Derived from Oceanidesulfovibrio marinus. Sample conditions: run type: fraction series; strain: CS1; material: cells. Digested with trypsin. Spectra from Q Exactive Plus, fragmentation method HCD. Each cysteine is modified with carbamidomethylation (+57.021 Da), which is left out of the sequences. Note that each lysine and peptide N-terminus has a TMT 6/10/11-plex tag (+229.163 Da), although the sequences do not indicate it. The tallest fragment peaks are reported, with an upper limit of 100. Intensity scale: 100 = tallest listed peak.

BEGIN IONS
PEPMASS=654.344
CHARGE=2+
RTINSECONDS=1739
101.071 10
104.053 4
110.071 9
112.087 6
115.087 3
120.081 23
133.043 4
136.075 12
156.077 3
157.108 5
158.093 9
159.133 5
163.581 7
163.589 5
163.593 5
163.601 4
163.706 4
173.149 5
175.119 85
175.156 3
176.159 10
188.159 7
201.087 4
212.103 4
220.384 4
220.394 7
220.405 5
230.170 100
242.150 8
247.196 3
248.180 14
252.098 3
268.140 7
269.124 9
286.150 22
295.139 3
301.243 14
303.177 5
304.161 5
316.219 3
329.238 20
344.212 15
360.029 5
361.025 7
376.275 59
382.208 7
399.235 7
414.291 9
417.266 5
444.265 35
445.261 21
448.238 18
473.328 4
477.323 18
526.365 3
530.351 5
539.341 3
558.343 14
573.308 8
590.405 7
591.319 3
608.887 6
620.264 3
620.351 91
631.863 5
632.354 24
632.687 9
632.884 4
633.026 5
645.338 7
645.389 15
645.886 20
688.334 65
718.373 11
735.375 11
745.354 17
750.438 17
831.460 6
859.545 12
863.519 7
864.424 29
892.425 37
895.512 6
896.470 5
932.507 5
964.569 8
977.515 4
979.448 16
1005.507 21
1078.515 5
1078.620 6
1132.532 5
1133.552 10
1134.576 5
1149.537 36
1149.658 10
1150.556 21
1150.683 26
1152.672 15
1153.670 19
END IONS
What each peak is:
y1	175.119
y2	303.177
y5	620.351
y6	735.375
y7	864.424
y8	979.448
b1	329.238
b2	444.265
b3	573.308
b4	688.334
b5	745.354
b6	892.425
b7	1005.507
y1-H2O	157.108
y1-NH3	158.093
y2-NH3	286.150
y3-NH3	399.235
a1	301.243
a7	977.515
precursor-H2O++	645.338
Q immonium	101.071
R-NH3 immonium	112.087
F immonium	120.081
cleaved tag	230.170
Peptide call: VDEDGFLQR - 99%
Mods: only the fixed ones
Molecular formula: C54[13C]4H91N14[15N]O19
Theoretical neutral mass: 1306.6720 Da
Backbone bonds with an ion: 8 of 8
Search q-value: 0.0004
Protein: Sulfite reductase (tusE, A0A6P1ZFL0)
Taxon: Oceanidesulfovibrio marinus
Precursor neutral mass: 1306.673 Da
Specificity: one end was not made by the enzyme